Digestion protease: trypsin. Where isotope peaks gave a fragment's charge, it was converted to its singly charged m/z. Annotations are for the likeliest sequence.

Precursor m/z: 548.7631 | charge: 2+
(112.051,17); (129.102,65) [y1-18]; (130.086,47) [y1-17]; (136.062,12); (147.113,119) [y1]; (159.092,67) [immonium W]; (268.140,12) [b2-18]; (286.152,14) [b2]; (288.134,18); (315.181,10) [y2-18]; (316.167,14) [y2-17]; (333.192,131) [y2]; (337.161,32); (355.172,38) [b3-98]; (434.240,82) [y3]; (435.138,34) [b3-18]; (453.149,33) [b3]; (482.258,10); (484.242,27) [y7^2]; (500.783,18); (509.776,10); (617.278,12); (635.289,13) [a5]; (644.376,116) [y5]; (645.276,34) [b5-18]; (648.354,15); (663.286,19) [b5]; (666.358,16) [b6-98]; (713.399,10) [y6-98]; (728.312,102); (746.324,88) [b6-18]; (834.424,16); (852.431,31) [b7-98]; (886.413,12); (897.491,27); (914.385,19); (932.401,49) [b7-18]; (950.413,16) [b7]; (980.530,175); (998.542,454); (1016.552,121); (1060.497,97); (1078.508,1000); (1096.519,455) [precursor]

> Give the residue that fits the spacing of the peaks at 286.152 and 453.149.
The residue matching the gap of 166.997 is serine (S) with phosphorylation, residue mass 166.998.

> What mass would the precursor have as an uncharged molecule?
Evaluating 2 × (m/z − 1.00728) gives 1095.512 Da.

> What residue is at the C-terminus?
Lysine [K].

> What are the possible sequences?
  ERS[+79.9663]PLTWK: confident

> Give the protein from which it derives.
Btz domain-containing protein (A0A913Y4H2), residues 205 to 212.

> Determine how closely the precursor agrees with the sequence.
m/z (calc) = 548.7630; error = +0.2 ppm.

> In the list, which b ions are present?
b2, b3, b5 and b7.

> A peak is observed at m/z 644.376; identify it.
What appears at m/z 644.376 is y5, namely the last 5 residues (PLTWK), charge 1+.